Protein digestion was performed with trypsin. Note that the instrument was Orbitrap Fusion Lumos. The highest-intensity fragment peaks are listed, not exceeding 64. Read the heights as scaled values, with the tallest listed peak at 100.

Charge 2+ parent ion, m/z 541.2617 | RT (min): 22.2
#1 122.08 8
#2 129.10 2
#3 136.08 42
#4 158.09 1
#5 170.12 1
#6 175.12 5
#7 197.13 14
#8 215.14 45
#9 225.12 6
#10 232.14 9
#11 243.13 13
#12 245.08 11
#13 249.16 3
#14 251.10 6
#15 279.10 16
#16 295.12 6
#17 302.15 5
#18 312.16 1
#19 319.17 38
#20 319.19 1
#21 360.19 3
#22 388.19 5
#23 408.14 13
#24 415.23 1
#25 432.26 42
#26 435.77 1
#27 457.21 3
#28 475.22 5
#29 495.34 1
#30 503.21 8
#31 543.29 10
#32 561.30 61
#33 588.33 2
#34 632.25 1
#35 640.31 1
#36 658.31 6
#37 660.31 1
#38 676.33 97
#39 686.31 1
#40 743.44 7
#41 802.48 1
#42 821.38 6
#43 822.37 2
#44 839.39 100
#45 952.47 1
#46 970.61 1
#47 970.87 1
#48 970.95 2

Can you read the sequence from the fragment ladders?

The neutral mass of the precursor (m/z 541.2617, 2+) is 1080.509 Da.

From the C-terminus, the y series, with water plus one proton (19.018) as its origin:
y1 175.12: +156.10 = R
y2 232.14: +57.02 = G
y3 319.17: +87.03 = S
y4 432.26: +113.09 = L/I
y5 561.30: +129.04 = E
y6 676.33: +115.03 = D
y7 839.39: +163.06 = Y
y8 952.47: +113.08 = L/I
Difference between MH+ and the last y ion: 129.05 = E

Spectrum assigned to ELYDEISGR (calc. 1080.509 Da). The steps do not tell L from I, so the letters chosen there are not shown by the ladders.

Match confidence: 0.99
Ions assigned:
839.39 → y7
676.33 → y6
561.30 → y5
215.14 → a2
136.08 → Y immonium
432.26 → y4
319.17 → y3
279.10 → int(YD)
243.13 → b2
408.14 → int(YDE)
245.08 → int(DE)
543.29 → y5-H2O
232.14 → y2
503.21 → b4-H2O
658.31 → y6-H2O
821.38 → y7-H2O
225.12 → b2-H2O
251.10 → int(YD-CO)
388.19 → b3-H2O
302.15 → y3-NH3
175.12 → y1
952.47 → y8
158.09 → y1-NH3
415.23 → y4-NH3
632.25 → b5-H2O